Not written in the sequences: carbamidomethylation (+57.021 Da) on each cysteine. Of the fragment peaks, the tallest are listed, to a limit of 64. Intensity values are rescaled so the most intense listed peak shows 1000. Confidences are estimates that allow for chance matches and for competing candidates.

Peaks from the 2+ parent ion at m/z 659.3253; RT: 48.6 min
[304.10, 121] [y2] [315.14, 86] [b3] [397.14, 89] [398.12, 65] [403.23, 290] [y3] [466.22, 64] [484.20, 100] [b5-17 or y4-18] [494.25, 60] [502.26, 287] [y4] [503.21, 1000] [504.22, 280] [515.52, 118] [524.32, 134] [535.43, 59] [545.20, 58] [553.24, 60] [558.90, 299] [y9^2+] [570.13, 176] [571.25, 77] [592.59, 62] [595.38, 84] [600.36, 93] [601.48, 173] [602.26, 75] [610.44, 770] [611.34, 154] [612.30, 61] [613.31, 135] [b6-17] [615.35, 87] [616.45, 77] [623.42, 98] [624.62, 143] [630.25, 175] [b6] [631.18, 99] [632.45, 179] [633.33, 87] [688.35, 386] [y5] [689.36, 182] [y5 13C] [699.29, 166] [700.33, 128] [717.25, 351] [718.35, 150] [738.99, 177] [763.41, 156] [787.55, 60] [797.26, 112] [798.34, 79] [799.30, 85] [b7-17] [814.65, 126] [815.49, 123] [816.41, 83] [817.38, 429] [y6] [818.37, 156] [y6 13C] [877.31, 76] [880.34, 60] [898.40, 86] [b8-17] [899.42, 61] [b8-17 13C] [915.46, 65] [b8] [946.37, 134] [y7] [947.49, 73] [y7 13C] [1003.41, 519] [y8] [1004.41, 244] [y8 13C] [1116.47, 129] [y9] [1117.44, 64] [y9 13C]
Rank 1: SNLGEEWVVER
Confidence: 0.99
Alternative assignments: nothing close
PTMs: none
Chemical formula: C57H88N16O20
Monoisotopic mass: 1316.6361 Da
Cleavages seen: 8 of 10
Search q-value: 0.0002
Order taken from the database: S1-N2, E10-R11

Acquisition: Taxonomy: Trypanosoma cruzi Dm28c. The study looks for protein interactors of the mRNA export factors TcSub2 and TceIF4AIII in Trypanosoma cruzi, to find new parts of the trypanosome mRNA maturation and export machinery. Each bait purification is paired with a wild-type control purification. The sample: strain: Dm28c; genotype: wild type. The digest was prepared with trypsin. Which instrument? LTQ Orbitrap XL ETD. Fragment m/z values are accurate only to about 0.5.